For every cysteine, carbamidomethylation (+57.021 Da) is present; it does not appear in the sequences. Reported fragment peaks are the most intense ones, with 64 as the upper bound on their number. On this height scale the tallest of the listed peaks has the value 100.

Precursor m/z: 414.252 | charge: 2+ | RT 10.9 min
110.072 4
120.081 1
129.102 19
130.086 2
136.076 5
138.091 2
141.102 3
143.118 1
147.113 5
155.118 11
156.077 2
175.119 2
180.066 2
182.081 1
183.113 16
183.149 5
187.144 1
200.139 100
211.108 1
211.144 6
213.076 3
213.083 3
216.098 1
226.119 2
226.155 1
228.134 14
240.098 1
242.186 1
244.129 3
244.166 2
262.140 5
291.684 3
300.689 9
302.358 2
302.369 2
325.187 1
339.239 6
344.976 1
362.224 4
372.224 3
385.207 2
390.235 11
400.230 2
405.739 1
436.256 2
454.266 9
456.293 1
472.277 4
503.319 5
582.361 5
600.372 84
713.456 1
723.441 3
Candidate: NLPLKDK - 0.99
Mods: none
Explained intensity: 77%
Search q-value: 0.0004
Protein: Large ribosomal subunit protein uL5 (rplE, Q5ZYN1)
Protein positions: 177-183
Specificity: one end was not made by the enzyme
Order taken from the database: none
Identified fragments: 147.113 is y1; 262.140 is y2; 390.235 is y3; 503.319 is y4; 600.372 is y5; 300.689 is y5²⁺; 713.456 is y6; 228.134 is b2; 325.187 is b3; 129.102 is y1-H2O; 130.086 is y1-NH3; 244.129 is y2-H2O; 372.224 is y3-H2O; 582.361 is y5-H2O; 291.684 is y5-H2O²⁺; 211.108 is b2-NH3; 200.139 is a2; 405.739 is prec-NH3²⁺; 183.149 is internal LP-CO; 211.144 is internal LP; 242.186 is internal LK; 339.239 is internal PLK; 454.266 is internal PLKD

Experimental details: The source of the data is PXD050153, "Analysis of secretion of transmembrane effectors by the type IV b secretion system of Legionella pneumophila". Derived from Legionella pneumophila. The proteins had been digested by trypsin. For these measurements the instrument was Q Exactive and fragmentation was done by HCD.